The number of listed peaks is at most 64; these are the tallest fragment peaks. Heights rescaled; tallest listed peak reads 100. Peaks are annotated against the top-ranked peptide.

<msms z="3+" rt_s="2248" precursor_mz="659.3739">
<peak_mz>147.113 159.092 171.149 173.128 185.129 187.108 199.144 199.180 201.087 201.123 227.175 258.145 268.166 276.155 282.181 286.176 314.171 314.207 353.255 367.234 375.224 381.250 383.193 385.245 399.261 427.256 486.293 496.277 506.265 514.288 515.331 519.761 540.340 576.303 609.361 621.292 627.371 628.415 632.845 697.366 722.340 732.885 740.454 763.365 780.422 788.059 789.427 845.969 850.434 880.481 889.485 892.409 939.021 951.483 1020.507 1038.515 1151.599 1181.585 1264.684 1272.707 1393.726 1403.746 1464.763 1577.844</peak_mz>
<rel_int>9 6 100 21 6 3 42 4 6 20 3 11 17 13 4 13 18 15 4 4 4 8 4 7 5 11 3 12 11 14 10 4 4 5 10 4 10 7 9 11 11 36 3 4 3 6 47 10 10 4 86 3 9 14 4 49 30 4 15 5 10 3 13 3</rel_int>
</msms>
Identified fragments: 147.113: y1 +K | 276.155: y2 +E | 375.224: y3 +V | 506.265: y4 +M | 621.292: y5 +D | 722.340: y6 +T | 850.434: y7 +K | 951.483: y8 +T | 1038.515: y9 +S | 519.761: y9 2+ | 1151.599: y10 +L | 576.303: y10 2+ | 1264.684: y11 +L | 632.845: y11 2+ | 1393.726: y12 +E | 697.366: y12 2+ | 1464.763: y13 +A | 732.885: y13 2+ | 1577.844: y14 +I | 789.427: y14 2+ | 845.969: y15 2+ +I | 889.485: y16 2+ +S | 939.021: y17 2+ +V | 199.144: b2 +VV | 286.176: b3 +S | 399.261: b4 +I | 258.145: y2-H2O | 1020.507: y9-H2O | 780.422: y14-H2O 2+ | 880.481: y16-H2O 2+ | 268.166: b3-H2O | 381.250: b4-H2O | 171.149: a2 | 173.128: SI-CO internal | 185.129: IA internal | 187.108: VS internal | 199.180: II-CO internal | 201.087: AE internal | 201.123: SI internal | 227.175: II internal | 314.171: IAE internal | 314.207: SII internal | 385.245: SIIA internal | 427.256: IIAE internal
Suggested sequence: VVSIIAELLSTKTDMVEK
Confidence: 99%
Modified residues: none
Cleavages seen: 17 of 17
Protein: Unconventional myosin-Id (MYO1D, O94832)
Taxon: Homo sapiens
Measured neutral mass: 1975.100 Da

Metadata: Sample species: Homo sapiens. Sample conditions: strain: HEK293T; material: cells; treatment: control immunoprecipitation. Proteins were digested with trypsin. Precursor fragmentation: HCD.